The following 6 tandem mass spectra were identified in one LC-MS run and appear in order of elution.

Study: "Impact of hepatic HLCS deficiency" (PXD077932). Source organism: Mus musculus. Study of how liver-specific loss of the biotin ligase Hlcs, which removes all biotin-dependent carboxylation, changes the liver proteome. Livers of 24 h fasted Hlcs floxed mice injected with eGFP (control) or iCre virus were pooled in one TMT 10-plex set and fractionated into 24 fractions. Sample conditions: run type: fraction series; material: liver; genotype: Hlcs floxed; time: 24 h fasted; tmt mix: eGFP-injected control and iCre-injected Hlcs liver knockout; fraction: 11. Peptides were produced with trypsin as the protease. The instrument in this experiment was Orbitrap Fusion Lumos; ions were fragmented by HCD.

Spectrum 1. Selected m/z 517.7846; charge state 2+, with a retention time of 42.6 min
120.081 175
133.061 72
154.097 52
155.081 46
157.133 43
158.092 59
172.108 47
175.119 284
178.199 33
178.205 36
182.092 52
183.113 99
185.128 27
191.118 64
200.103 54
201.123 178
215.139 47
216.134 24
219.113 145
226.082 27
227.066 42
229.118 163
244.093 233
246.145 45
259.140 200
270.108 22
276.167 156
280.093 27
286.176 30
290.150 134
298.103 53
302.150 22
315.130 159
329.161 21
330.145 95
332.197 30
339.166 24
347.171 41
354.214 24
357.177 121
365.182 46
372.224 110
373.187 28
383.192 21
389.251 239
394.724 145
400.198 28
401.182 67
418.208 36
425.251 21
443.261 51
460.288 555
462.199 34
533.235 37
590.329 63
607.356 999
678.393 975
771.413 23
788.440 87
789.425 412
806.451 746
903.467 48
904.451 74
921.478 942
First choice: IDQAFALTR
Estimated probability: 99%
Modifications: none
Formula: C46H75N13O14
Explained intensity: 88%
Observed mass: 1033.555 Da
Order not shown by the fragments: none
What each peak is: 120.08 Imm-F, 157.13 internal AL-CO, 158.09 y1-NH3, 172.11 internal QA-CO, 175.12 y1, 185.13 internal AL, 191.12 internal AF-CO, 200.10 internal QA, 201.12 a2, 215.14 internal LT, 219.11 internal AF, 229.12 b2, 244.09 internal DQ, 259.14 y2-NH3, 276.17 y2, 286.18 internal ALT, 290.15 internal AFA, 315.13 internal DQA, 332.20 internal FAL, 339.17 b3-H2O, 347.17 internal QAF, 357.18 b3, 372.22 y3-NH3, 389.25 y3, 394.72 y7-H2O++, 418.21 internal QAFA, 443.26 y4-NH3, 460.29 y4, 462.20 internal DQAF, 590.33 y5-NH3, 607.36 y5, 678.39 y6, 788.44 y7-H2O, 789.43 y7-NH3, 806.45 y7, 903.47 y8-H2O, 904.45 y8-NH3, 921.48 y8

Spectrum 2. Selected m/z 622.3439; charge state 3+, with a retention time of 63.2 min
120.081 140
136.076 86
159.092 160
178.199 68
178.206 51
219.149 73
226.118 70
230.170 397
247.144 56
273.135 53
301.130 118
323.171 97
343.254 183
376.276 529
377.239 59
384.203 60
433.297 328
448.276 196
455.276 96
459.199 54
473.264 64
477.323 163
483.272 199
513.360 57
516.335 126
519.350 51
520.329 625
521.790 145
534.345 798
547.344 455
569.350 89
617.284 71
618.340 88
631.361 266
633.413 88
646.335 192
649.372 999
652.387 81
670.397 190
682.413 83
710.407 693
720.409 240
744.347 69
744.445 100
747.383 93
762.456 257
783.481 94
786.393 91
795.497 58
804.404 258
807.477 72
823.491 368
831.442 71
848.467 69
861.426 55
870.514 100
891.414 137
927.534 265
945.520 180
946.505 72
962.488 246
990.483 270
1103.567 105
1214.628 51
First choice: VFVHYTGWLLDGTK[TMT6plex]
Estimated probability: 99%
Modifications: a TMT 6/10/11-plex tag on K14
Formula: C87[13C]4H134N19[15N]O22
Explained intensity: 52%
Observed mass: 1864.010 Da
Order not shown by the fragments: V1-F2, V3-H4
What each peak is: 120.08 Imm-F, 136.08 Imm-Y, 159.09 Imm-W, 219.15 a2, 230.17 whole tag, 247.14 b2, 273.14 internal HY-CO, 301.13 internal HY, 376.28 y1, 384.20 internal FVH, 455.28 a4, 459.20 internal HYTG, 477.32 y2, 483.27 b4, 516.34 y3-H2O, 534.35 y3, 618.34 a5, 631.36 y4-H2O, 646.34 b5, 649.37 y4, 744.45 y5-H2O, 747.38 b6, 762.46 y5, 786.39 b7-H2O, 804.40 b7, 962.49 a8, 990.48 b8, 1103.57 b9

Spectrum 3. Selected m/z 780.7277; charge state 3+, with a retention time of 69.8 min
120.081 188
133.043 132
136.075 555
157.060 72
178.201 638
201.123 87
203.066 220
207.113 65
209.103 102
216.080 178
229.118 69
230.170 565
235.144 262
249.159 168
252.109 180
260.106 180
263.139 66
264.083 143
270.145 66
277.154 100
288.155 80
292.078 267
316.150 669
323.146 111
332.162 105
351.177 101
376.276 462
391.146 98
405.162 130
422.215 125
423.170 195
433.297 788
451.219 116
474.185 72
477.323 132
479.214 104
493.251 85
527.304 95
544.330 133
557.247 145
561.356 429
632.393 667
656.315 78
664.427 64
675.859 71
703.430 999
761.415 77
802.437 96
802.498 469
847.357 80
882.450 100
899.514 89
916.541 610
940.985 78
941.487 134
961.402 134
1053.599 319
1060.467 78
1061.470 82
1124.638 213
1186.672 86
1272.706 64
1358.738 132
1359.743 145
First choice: SDIYVC[Carbamidomethyl]MISFAHNVAAQGK[TMT6plex]
Estimated probability: 99%
Modifications: carbamidomethylation on C6 and a TMT 6/10/11-plex tag on K19
Formula: C100[13C]4H163N26[15N]O30S2
Explained intensity: 80%
Observed mass: 2339.161 Da
Order not shown by the fragments: S1-D2, V5-I8, S9-F10
What each peak is: 120.08 Imm-F, 133.04 Imm-C(cam), 136.08 Imm-Y, 201.12 internal IS, 203.07 b2, 209.10 internal AH, 229.12 internal DI, 230.17 whole tag, 235.14 internal YV-CO, 249.16 internal IY-CO, 252.11 internal HN, 260.11 internal VC[Carbamidomethyl], 263.14 internal YV, 264.08 internal C[Carbamidomethyl]M-CO, 277.15 internal IY, 288.16 a3, 292.08 internal C[Carbamidomethyl]M, 316.15 b3, 323.15 internal AHN, 332.16 internal MIS, 351.18 internal HNV, 376.28 y1, 391.15 internal VC[Carbamidomethyl]M, 405.16 internal C[Carbamidomethyl]MI, 422.22 internal AHNV, 423.17 internal YVC[Carbamidomethyl], 433.30 y2, 451.22 a4, 479.21 b4, 527.30 y8++, 544.33 y3-NH3, 561.36 y3, 632.39 y4, 703.43 y5, 802.50 y6, 899.51 y7-NH3, 916.54 y7, 1053.60 y8, 1124.64 y9, 1358.74 y11, 1359.74 y11 M+1

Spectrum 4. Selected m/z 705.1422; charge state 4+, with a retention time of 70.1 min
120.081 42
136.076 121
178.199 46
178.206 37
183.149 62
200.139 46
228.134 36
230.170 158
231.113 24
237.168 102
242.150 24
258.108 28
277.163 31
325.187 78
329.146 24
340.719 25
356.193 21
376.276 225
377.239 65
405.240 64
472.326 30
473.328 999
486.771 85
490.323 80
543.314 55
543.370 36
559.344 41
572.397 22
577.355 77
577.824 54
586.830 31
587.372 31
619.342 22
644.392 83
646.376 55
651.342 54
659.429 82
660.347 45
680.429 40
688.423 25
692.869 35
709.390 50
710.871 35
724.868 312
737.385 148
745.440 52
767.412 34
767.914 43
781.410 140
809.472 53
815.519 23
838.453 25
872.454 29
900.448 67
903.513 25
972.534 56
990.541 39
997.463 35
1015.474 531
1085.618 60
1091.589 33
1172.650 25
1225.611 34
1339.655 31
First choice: [TMT6plex]-LSLHEYLSM[Oxidation]ELLQEAGVSVPK[TMT6plex]
Estimated probability: 99%
Modifications: a TMT 6/10/11-plex tag on the N-terminus, oxidation on M9 and a TMT 6/10/11-plex tag on K21
Formula: C121[13C]8H211N27[15N]2O38S
Explained intensity: 58%
Observed mass: 2816.540 Da
Order not shown by the fragments: L1-L3, L12-A15, G16-V17
What each peak is: 136.08 Imm-Y, 228.13 internal AGV, 230.17 whole tag, 237.17 y2++, 242.15 internal LQ, 258.11 internal QE, 329.15 internal QEA, 340.72 b4++, 376.28 y1, 405.24 b5++, 473.33 y2, 486.77 b6++, 543.31 b7++, 543.37 b3, 572.40 y3, 577.82 b8-H2O++, 586.83 b8++, 651.34 b9-H2O++, 659.43 y4, 660.35 b9++, 680.43 b4, 724.87 b10++, 781.41 b11++, 809.47 b5, 815.52 y6, 972.53 b6, 1085.62 b7, 1172.65 b8

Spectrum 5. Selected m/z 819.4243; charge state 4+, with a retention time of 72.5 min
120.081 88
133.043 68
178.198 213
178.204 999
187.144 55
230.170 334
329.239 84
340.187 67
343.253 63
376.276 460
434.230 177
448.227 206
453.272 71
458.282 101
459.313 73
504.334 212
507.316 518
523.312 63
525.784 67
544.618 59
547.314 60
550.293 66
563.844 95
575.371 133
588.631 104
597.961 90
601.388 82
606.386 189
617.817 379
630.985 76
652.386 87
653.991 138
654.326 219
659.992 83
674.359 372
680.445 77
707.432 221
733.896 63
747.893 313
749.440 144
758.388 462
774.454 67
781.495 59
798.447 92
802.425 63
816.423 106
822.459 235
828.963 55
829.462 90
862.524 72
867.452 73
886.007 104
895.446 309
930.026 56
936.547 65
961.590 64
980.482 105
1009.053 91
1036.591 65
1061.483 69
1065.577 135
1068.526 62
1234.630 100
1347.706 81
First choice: [TMT6plex]-LDGQDHPLEIFHC[Carbamidomethyl]VSLM[Oxidation]TLDTVMK[TMT6plex] via the M+1 peak
Estimated probability: 99%
Modifications: a TMT 6/10/11-plex tag on the N-terminus, carbamidomethylation on C13, oxidation on M17 and a TMT 6/10/11-plex tag on K24
Formula: C138[13C]8H235N33[15N]2O43S3
Explained intensity: 55%
Observed mass: 3273.668 Da (M+1 peak)
Order not shown by the fragments: G3-D5, P7-E9, L16-M17, T18-L19
What each peak is: 120.08 Imm-F, 133.04 Imm-C(cam), 230.17 whole tag, 340.19 internal PLE, 343.25 b1, 376.28 y1, 448.23 b6++, 453.27 internal PLEI, 458.28 b2, 507.32 y2, 544.62 b12+++, 597.96 b13+++, 606.39 y3, 617.82 b9++, 630.99 b14+++, 659.99 b15+++, 674.36 b10++, 707.43 y4, 747.89 b11++, 758.39 b5, 816.42 b12++, 822.46 y5, 867.45 a6, 895.45 b6, 980.48 b15-H2O++, 1036.59 y7, 1234.63 b9, 1347.71 b10

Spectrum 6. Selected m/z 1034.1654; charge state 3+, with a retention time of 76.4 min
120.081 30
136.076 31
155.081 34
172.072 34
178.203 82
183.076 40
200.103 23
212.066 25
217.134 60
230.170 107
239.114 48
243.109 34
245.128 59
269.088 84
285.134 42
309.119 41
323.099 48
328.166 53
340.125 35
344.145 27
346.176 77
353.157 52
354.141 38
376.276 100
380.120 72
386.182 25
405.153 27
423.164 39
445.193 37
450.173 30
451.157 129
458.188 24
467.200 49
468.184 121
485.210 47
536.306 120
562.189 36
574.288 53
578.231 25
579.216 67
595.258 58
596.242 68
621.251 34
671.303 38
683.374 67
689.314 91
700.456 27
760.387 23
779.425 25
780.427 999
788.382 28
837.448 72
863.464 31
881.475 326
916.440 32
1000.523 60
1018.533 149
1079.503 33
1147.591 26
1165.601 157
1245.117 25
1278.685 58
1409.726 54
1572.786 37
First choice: QAGNNQPFTLDDVQYMIFHTPFC[Carbamidomethyl]K[TMT6plex]
Estimated probability: 99%
Modifications: carbamidomethylation on C23 and a TMT 6/10/11-plex tag on K24
Formula: C137[13C]4H207N34[15N]O40S2
Explained intensity: 76%
Observed mass: 3099.474 Da
Order not shown by the fragments: Q1-A2, G3-N5, Q6-Q14
What each peak is: 120.08 Imm-F, 136.08 Imm-Y, 172.07 internal GN, 183.08 b2-NH3, 200.10 b2, 217.13 internal PF-CO, 230.17 whole tag, 239.11 b3-H2O, 243.11 internal NQ, 245.13 internal PF, 285.13 internal FH, 328.17 internal PFT-H2O, 344.15 internal LDD, 346.18 internal PFT, 353.16 b4-H2O, 354.14 b4-NH3, 376.28 y1, 386.18 internal FHT, 445.19 internal TLDD, 458.19 internal DDVQ, 467.20 b5-H2O, 468.18 b5-NH3, 485.21 b5, 536.31 y2, 574.29 internal PFTLD, 595.26 b6-H2O, 596.24 b6-NH3, 683.37 y3, 689.31 internal PFTLDD, 780.43 y4, 863.46 y5-H2O, 881.48 y5, 1000.52 y6-H2O, 1018.53 y6, 1147.59 y7-H2O, 1165.60 y7, 1278.69 y8, 1409.73 y9, 1572.79 y10